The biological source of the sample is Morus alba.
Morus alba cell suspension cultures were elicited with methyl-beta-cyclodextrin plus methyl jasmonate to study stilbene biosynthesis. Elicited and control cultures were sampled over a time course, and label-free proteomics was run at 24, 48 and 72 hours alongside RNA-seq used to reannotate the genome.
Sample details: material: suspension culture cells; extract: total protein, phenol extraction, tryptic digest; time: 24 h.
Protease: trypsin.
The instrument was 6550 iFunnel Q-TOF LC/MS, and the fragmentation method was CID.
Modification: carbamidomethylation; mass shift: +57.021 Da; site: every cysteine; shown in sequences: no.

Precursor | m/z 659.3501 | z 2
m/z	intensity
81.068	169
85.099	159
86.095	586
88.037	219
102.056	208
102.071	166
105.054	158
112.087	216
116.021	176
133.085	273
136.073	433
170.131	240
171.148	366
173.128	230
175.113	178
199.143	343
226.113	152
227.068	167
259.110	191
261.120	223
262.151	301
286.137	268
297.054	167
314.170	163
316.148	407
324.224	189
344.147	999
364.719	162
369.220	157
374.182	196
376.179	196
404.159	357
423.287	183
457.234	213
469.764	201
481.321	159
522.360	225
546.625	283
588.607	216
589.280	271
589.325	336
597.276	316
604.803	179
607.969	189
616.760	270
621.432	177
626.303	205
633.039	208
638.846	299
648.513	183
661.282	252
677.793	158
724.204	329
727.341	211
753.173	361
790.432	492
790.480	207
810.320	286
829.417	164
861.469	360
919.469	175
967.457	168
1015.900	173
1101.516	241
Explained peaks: b3 at 344.147, Imm-L/I at 86.095, y7 at 790.432, a3 at 316.148, y8 at 861.469, b6-H2O at 597.276, b4 at 457.234, y3 at 376.179, b8 at 829.417
Peptide call: [Formyl]-SDLIASLTLNDK
Probability correct: 30%
Other contenders: S[Formyl]DLIASLTLNDK, probability 5%; another sequence or form, probability 65%